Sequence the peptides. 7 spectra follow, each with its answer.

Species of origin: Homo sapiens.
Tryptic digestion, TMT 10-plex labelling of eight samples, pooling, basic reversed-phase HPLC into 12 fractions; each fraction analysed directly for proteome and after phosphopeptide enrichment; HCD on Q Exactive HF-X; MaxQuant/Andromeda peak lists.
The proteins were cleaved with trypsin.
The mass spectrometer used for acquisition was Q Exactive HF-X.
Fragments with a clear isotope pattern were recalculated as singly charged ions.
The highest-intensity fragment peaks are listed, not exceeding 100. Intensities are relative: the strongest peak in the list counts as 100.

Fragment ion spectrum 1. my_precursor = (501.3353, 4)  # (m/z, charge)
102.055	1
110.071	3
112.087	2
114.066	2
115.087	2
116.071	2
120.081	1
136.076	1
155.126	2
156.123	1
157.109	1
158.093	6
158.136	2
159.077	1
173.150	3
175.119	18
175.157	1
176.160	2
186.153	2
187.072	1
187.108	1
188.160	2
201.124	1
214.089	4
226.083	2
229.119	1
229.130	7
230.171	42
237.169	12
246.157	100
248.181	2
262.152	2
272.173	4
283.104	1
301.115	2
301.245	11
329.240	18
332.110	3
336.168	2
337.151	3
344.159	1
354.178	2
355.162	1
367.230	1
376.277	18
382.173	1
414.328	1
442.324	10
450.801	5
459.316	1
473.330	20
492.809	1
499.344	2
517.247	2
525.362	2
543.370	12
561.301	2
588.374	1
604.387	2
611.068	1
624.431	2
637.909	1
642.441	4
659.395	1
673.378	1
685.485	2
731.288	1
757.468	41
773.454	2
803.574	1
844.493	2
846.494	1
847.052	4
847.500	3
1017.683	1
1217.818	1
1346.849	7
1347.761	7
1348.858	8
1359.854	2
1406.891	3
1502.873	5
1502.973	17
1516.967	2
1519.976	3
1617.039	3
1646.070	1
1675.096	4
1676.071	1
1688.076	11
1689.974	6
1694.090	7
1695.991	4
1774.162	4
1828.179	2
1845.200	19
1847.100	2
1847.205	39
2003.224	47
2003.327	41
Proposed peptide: (+229.16)-VLGEK(+229.16)GK(+229.16)NIK(+229.16)
Certainty: 0.90
Molecular formula: C80[13C]16H168N18[15N]4O22
Theoretical neutral mass: 2001.3122 Da
Explained intensity: 15%
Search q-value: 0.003
From protein: Pyruvate kinase PKM (PKM, P14618)
Residues: 257-266
Taxon: Homo sapiens
Ions assigned: 376.277 y1 | 1017.683 y5 | 329.240 b1 | 442.324 b2 | 499.344 b3 | 301.245 a1 | 414.328 a2 | 102.055 immonium E | 230.171 intact tag

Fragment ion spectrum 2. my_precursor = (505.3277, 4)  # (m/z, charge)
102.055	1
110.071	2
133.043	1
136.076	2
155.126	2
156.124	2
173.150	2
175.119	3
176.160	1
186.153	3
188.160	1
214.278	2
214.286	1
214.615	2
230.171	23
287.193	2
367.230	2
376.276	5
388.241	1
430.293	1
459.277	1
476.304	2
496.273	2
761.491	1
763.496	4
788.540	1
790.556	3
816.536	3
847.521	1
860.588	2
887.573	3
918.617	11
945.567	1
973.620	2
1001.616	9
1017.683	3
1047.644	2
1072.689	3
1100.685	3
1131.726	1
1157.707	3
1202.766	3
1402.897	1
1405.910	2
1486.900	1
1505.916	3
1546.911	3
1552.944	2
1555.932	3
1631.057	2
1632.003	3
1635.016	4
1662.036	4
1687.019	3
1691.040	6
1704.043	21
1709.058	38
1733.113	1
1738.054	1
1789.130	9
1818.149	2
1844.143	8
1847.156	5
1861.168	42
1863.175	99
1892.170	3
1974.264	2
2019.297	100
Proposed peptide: (+229.16)-GTAK(+229.16)ANVGAGK(+229.16)K(+229.16)
Certainty: 0.90
Molecular formula: C78[13C]16H164N20[15N]4O23
Theoretical neutral mass: 2017.2819 Da
Explained intensity: 17%
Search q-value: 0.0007
From protein: Small ribosomal subunit protein eS24 (RPS24, P62847)
Residues: 119-130
Taxon: Homo sapiens
Ions assigned: 376.276 y1 | 790.556 y3 | 918.617 y5 | 1017.683 y6 | 1131.726 y7 | 1202.766 y8 | 1631.057 y10 | 287.193 b1 | 388.241 b2 | 459.277 b3 | 816.536 b4 | 887.573 b5 | 1001.616 b6 | 1100.685 b7 | 1157.707 b8 | 788.540 a4 | 973.620 a6 | 1072.689 a7 | 230.171 intact tag

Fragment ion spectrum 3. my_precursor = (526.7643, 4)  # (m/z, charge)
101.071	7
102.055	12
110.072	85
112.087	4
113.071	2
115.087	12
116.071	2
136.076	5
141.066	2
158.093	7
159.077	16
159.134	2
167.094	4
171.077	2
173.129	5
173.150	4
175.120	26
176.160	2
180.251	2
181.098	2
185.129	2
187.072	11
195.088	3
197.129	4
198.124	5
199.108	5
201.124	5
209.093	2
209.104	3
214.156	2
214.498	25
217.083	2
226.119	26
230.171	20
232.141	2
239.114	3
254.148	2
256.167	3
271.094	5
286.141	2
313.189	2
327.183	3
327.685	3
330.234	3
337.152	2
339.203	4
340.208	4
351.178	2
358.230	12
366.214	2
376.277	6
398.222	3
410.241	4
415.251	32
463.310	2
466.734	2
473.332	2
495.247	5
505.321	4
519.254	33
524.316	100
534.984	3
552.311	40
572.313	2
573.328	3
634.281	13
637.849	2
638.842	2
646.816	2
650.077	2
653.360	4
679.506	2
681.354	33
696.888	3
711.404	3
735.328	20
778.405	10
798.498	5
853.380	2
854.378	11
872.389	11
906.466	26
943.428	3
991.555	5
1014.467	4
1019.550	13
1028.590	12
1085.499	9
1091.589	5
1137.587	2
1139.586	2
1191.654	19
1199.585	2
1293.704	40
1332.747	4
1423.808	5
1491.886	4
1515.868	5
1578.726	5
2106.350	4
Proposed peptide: (+229.16)-QGHEPQLAAAHTDGASER
Certainty: 0.99
Molecular formula: C84[13C]4H139N28[15N]O31
Theoretical neutral mass: 2103.0296 Da
Explained intensity: 69%
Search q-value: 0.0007
From protein: V-type proton ATPase 116 kDa subunit a 3 (TCIRG1, Q13488)
Residues: 134-151
Taxon: Homo sapiens
Ions assigned: 175.120 y1 | 519.254 y5 | 634.281 y6 | 735.328 y7 | 872.389 y8 | 943.428 y9 | 1014.467 y10 | 1085.499 y11 | 358.230 b1 | 415.251 b2 | 552.311 b3 | 681.354 b4 | 778.405 b5 | 906.466 b6 | 1019.550 b7 | 158.093 y1-NH3 | 854.378 y8-H2O | 398.222 b2-NH3 | 572.313 b9-H2O++ | 330.234 a1 | 524.316 a3 | 653.360 a4 | 991.555 a7 | 141.066 int AS-H2O | 159.077 int AS | 167.094 int GH-CO | 185.129 int LA | 195.088 int GH | 198.124 int PQ-CO | 209.104 int AH | 217.083 int TD | 226.119 int PQ | 239.114 int HT | 256.167 int LAA | 313.189 int QLA | 339.203 int PQL | 351.178 int AAAH | 410.241 int PQLA | 101.071 immonium Q | 102.055 immonium E | 110.072 immonium H | 112.087 immonium R-NH3 | 230.171 intact tag

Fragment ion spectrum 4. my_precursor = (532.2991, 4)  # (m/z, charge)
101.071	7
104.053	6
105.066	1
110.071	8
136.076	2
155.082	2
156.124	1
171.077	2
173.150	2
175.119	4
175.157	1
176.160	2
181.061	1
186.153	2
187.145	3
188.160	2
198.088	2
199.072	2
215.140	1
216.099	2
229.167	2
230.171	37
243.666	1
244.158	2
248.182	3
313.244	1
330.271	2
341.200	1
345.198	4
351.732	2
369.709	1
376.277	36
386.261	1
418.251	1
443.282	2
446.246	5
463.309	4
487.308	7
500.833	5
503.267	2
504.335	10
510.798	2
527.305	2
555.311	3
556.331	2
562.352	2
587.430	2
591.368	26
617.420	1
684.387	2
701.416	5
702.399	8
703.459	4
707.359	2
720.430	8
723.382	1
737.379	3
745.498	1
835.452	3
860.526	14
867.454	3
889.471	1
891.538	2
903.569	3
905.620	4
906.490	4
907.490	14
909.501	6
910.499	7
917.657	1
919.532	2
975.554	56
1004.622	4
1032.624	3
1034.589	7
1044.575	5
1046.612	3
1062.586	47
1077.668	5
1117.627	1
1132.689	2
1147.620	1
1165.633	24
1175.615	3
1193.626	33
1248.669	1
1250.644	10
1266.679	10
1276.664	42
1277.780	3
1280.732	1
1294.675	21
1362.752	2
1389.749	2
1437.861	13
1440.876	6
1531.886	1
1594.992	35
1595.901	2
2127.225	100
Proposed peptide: (+229.16)-K(+229.16)GTDDSMTLQSQK(+229.16)
Certainty: 0.99
Molecular formula: C81[13C]12H159N20[15N]3O30S
Theoretical neutral mass: 2125.1658 Da
Explained intensity: 55%
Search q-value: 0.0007
From protein: Histone deacetylase complex subunit SAP18 (SAP18, O00422)
Residues: 114-126
Taxon: Homo sapiens
Ions assigned: 376.277 y1 | 504.335 y2 | 591.368 y3 | 587.430 b1 | 745.498 b3 | 860.526 b4 | 975.554 b5 | 1062.586 b6 | 1193.626 b7 | 1294.675 b8 | 487.308 y2-NH3 | 244.158 y2-NH3++ | 701.416 y4-H2O | 702.399 y4-NH3 | 1044.575 b6-H2O | 1175.615 b7-H2O | 1276.664 b8-H2O | 1389.749 b9-H2O | 1034.589 a6 | 1165.633 a7 | 1266.679 a8 | 187.145 int TL-CO | 198.088 int QS-H2O | 215.140 int TL | 216.099 int QS | 101.071 immonium Q | 104.053 immonium M | 230.171 intact tag

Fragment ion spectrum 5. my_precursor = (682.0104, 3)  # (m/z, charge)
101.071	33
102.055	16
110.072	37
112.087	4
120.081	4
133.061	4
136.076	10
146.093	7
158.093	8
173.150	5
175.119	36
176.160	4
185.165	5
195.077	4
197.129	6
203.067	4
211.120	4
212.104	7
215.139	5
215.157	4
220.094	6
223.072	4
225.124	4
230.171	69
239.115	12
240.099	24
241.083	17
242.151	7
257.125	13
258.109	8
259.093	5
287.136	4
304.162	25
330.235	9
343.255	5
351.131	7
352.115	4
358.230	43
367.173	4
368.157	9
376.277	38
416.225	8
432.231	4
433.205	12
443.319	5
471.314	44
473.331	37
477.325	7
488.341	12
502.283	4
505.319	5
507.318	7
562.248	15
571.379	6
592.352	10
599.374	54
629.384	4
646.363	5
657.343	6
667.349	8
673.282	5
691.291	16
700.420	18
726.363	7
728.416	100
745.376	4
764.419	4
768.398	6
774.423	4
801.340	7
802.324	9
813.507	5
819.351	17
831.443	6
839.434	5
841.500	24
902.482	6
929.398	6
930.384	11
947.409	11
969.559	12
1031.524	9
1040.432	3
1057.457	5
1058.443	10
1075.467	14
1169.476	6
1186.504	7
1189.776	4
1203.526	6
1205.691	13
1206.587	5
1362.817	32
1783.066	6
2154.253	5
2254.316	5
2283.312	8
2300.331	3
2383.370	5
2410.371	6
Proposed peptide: (+229.16)-QLQELQQQQEEEER
Certainty: 0.99
Molecular formula: C81[13C]4H139N24[15N]O33
Theoretical neutral mass: 2043.0072 Da
Explained intensity: 61%
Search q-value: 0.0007
From protein: Nitric oxide-associated protein 1 (NOA1, Q8NC60)
Residues: 90-103
Taxon: Homo sapiens
Ions assigned: 175.119 y1 | 304.162 y2 | 433.205 y3 | 562.248 y4 | 691.291 y5 | 819.351 y6 | 947.409 y7 | 1075.467 y8 | 1203.526 y9 | 358.230 b1 | 471.314 b2 | 599.374 b3 | 728.416 b4 | 841.500 b5 | 969.559 b6 | 158.093 y1-NH3 | 287.136 y2-NH3 | 673.282 y5-H2O | 801.340 y6-H2O | 802.324 y6-NH3 | 929.398 y7-H2O | 930.384 y7-NH3 | 1057.457 y8-H2O | 1058.443 y8-NH3 | 1186.504 y9-NH3 | 330.235 a1 | 443.319 a2 | 571.379 a3 | 700.420 a4 | 813.507 a5 | 240.099 int QE-H2O | 241.083 int EE-H2O | 242.151 int LQ | 257.125 int QQ | 258.109 int QE | 259.093 int EE | 101.071 immonium Q | 102.055 immonium E | 112.087 immonium R-NH3 | 230.171 intact tag

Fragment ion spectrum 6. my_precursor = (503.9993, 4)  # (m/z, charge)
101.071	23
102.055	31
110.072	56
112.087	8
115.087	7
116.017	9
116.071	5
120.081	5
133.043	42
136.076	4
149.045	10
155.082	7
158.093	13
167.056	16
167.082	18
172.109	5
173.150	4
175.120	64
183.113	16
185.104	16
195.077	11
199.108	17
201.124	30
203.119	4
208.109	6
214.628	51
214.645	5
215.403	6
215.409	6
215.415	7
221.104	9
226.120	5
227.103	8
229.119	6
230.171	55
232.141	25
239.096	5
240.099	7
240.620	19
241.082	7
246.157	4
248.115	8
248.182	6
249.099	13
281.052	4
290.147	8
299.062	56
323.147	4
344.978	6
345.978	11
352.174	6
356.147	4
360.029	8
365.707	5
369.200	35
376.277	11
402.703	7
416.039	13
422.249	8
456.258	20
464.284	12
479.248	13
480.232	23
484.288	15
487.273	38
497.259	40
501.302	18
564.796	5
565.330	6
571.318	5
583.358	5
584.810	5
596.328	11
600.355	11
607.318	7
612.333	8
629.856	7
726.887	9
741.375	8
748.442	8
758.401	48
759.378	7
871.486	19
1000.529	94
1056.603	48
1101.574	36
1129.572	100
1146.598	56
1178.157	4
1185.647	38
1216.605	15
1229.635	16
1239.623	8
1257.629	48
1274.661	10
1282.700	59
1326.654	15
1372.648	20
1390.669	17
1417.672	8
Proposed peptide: (+229.16)-RNEELEEQC(+57.02)VQHGR
Certainty: 0.99
Molecular formula: C78[13C]4H134N27[15N]O29S
Theoretical neutral mass: 2011.9697 Da
Explained intensity: 48%
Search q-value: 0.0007
From protein: Serologically defined colon cancer antigen 8 (SDCCAG8, Q86SQ7)
Residues: 641-654
Taxon: Homo sapiens
Ions assigned: 175.120 y1 | 232.141 y2 | 369.200 y3 | 185.104 y3++ | 497.259 y4 | 596.328 y5 | 758.401 b4 | 871.486 b5 | 1000.529 b6 | 1129.572 b7 | 1257.629 b8 | 1417.672 b9 | 158.093 y1-NH3 | 352.174 y3-NH3 | 479.248 y4-H2O | 480.232 y4-NH3 | 240.620 y4-NH3++ | 612.333 b3-NH3 | 741.375 b4-NH3 | 1239.623 b8-H2O | 1101.574 a7 | 1229.635 a8 | 323.147 int QHG | 101.071 immonium Q | 102.055 immonium E | 110.072 immonium H | 112.087 immonium R-NH3 | 133.043 immonium C(cam) | 230.171 intact tag

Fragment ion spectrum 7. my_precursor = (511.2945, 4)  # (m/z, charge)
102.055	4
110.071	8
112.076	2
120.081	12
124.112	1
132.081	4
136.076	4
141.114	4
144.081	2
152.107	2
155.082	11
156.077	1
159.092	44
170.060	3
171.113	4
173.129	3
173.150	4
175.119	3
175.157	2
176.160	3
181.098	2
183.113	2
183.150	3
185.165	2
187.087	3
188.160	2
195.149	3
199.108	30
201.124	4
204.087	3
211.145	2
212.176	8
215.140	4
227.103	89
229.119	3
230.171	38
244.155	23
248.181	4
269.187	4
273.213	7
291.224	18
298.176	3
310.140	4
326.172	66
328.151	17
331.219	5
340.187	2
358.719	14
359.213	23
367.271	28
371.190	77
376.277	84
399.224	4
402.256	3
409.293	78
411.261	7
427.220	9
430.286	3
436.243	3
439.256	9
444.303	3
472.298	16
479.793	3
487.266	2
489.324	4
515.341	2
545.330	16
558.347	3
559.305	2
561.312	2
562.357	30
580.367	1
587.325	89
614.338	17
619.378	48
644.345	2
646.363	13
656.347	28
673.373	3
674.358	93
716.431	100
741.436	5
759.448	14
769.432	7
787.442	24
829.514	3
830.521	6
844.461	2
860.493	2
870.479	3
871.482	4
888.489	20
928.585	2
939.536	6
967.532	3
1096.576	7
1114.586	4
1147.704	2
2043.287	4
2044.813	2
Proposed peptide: (+229.16)-ELDSITPEVLPGWK(+229.16)
Certainty: 0.99
Molecular formula: C89[13C]8H154N18[15N]2O27
Theoretical neutral mass: 2041.1501 Da
Explained intensity: 71%
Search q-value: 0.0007
From protein: MICOS complex subunit MIC60 (IMMT, Q16891)
Residues: 372-385
Taxon: Homo sapiens
Ions assigned: 376.277 y1 | 562.357 y2 | 619.378 y3 | 716.431 y4 | 358.719 y4++ | 829.514 y5 | 928.585 y6 | 359.213 b1 | 472.298 b2 | 587.325 b3 | 674.358 b4 | 787.442 b5 | 888.489 b6 | 1114.586 b8 | 545.330 y2-NH3 | 656.347 b4-H2O | 769.432 b5-H2O | 870.479 b6-H2O | 967.532 b7-H2O | 1096.576 b8-H2O | 331.219 a1 | 444.303 a2 | 646.363 a4 | 759.448 a5 | 860.493 a6 | 155.082 int PG | 171.113 int TP-CO | 173.129 int SI-CO | 181.098 int TP-H2O | 183.113 int SI-H2O | 183.150 int LP-CO | 199.108 int TP | 201.124 int SI | 211.145 int LP | 215.140 int IT | 227.103 int PE | 229.119 int LD | 310.140 int TPE-H2O | 326.172 int PEV | 328.151 int TPE | 399.224 int SITP | 427.220 int TPEV | 439.256 int PEVL | 102.055 immonium E | 159.092 immonium W | 230.171 intact tag